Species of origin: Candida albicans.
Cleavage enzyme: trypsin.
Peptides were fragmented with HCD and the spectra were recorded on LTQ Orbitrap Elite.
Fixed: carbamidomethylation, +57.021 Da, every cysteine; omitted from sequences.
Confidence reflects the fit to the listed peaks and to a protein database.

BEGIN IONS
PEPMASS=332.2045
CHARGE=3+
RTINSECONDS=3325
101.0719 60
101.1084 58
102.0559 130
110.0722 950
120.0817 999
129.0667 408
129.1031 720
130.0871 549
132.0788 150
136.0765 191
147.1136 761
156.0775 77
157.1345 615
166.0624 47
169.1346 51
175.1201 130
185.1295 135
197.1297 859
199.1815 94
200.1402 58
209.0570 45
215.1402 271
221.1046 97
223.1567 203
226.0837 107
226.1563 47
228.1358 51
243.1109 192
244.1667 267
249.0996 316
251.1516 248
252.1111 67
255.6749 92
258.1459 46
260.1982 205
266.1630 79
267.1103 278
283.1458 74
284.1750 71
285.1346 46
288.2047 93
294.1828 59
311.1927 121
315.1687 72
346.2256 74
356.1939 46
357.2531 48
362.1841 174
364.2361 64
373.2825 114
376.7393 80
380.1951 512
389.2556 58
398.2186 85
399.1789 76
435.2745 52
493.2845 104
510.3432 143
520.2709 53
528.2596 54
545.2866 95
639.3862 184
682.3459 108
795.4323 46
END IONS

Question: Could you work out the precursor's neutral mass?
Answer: 993.592 Da, the result of (m/z minus 1.00728) times 3.

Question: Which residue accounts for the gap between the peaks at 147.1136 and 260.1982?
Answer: For a gap of 113.0846, the match is leucine or isoleucine (L/I), with residue mass 113.0841.

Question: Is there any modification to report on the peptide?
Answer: No modification to report.

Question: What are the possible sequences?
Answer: EIIEHIIK 99%

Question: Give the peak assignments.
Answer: 110.0722 -> Imm-H, 147.1136 -> y(1), 129.1031 -> y(1)-H2O, 130.0871 -> y(1)-NH3, 380.1951 -> internal IEH, 215.1402 -> a(2), 260.1982 -> y(2), 639.3862 -> y(5), 362.1841 -> internal IEH-H2O, 510.3432 -> y(4), 102.0559 -> a(1), 311.1927 -> y(5)-H2O^2, 373.2825 -> y(3), 255.6749 -> y(4)^2, 376.7393 -> y(6)^2, 364.2361 -> internal HII, 101.1084 -> Imm-K

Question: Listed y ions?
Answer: y1, y2, y3, y4, y5 and y6.

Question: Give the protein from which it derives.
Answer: S-adenosylmethionine synthase (sam2, G1UAC4), residues 211 to 218.

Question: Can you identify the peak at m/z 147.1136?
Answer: Peak at m/z 147.1136, assigned y(1): the last residue (K), charge 1+.